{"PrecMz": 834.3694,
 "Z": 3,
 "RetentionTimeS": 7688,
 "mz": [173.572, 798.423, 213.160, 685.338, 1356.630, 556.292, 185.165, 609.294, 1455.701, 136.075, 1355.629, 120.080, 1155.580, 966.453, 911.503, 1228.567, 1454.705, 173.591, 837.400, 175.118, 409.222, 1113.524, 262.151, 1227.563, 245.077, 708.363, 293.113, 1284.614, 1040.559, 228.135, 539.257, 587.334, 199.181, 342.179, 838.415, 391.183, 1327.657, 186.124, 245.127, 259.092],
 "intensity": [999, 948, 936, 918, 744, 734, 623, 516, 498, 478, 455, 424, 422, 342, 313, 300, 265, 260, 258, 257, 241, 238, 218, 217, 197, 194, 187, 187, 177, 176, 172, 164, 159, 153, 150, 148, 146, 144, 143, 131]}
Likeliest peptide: FAC[Methylthio]ESIVEEYEDELIEFFSR
Est. probability: 0.99
Elemental formula: C112H161N23O38S2
Theoretical neutral mass: 2500.0814 Da
Mass error: +2.0 ppm
Bond coverage: 10 of 19
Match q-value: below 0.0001
From protein: Protein canopy homolog 2 (Cnpy2, Q9QXT0)
Residues: 135-154
Organism: Mus musculus
Order not fixed by the main ion series: F1-Y10
Fragment ions:
mz,ion
798.423,y6
685.338,y5
556.292,y4
136.075,imm Y
120.080,imm F
1155.580,y9
911.503,y7
175.118,y1
409.222,y3
262.151,y2
1284.614,y10
1040.559,y8
539.257,y4-NH3
245.127,y2-NH3
Likely interfering peptide: VLVGANFEEVAFDEK, charge 2, m/z 833.92; its peaks: b2 213.160, y3 391.183, y5 609.294, y6 708.363, y7 837.400, y8 966.453, y9 1113.524, y10 1227.563, y12 1355.629

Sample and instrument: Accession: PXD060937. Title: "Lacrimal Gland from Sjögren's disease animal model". Source organism: Mus musculus. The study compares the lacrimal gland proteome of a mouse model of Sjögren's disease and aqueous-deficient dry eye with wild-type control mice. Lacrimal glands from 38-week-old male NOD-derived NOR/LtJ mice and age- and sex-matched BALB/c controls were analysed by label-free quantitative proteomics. Recorded for this sample: material: lacrimal gland; strain: NOR/LtJ (NOD-derived); health: Sjögren's disease model (dry eye); time: 38 weeks of age; extract: urea lysate, S-Trap tryptic digest. The peptides come from proteins digested with trypsin. Spectra from Orbitrap Fusion ETD, fragmentation method HCD.